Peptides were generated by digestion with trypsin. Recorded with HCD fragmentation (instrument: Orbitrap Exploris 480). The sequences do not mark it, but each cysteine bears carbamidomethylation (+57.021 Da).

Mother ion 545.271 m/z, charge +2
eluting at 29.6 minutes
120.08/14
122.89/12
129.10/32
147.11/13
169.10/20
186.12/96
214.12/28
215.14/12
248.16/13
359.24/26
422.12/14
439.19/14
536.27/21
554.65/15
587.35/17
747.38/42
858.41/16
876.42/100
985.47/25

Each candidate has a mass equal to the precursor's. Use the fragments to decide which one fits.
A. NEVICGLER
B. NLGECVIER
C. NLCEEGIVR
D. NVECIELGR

D, peptide NVECIELGR. Ion types: b and y; matched: 1 for A, 0 for B, 0 for C and 5 for D.

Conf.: high, 98%
Fragment ions:
a2: 186.12
b2: 214.12
precursor-H2O^2: 536.27
y5: 587.35
y6: 747.38
b7: 858.41
y7: 876.42